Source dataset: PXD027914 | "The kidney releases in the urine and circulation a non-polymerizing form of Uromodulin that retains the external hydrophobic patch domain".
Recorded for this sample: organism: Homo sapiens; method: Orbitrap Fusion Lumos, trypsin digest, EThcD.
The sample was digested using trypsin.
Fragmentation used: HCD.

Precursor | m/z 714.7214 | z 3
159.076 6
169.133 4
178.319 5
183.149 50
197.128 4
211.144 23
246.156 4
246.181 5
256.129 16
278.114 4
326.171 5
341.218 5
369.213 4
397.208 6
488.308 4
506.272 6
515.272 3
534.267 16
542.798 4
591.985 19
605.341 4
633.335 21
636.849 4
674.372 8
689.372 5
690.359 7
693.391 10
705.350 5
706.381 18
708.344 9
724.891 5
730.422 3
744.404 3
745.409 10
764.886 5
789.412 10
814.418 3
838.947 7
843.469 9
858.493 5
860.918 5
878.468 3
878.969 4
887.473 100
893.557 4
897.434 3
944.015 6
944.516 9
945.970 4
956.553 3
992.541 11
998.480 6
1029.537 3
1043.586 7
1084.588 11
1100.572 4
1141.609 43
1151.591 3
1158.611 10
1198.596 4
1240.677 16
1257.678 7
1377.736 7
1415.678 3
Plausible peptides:
- SAPLPVEAHVGPELAGEELVK [secure, 99%]
Mods: none
Molecular formula: C96H156N24O31
Calculated monoisotopic mass: 2141.1368 Da
Error: +2.6 ppm
Share of listed intensity explained: 70%
Bonds covered: 15 of 20
Precursor neutral mass: 2141.142 Da
Residues the ladder does not order: S1-A2, P12-E13, G16-E17, E18-L19, V20-K21
Peak identities:
159.076: b2
169.133: int. PV-CO
183.149: int. PL-CO
197.128: int. PV
211.144: int. PL
246.181: y2
256.129: b3
326.171: int. PVE
341.218: a4
369.213: b4
397.208: int. PVEA
488.308: y4
534.267: int. PVEAH
542.798: y10^2
633.335: int. PVEAHV
674.372: y6
689.372: y13^2
724.891: y14^2
745.409: y7
789.412: y15^2
838.947: y16^2
858.493: y8
878.468: y17-H2O^2
878.969: y17-H2O^2+i
887.473: y17^2
944.015: y18^2
944.516: y18^2+i
992.541: y19^2
1084.588: y10
1141.609: y11
1240.677: y12
1377.736: y13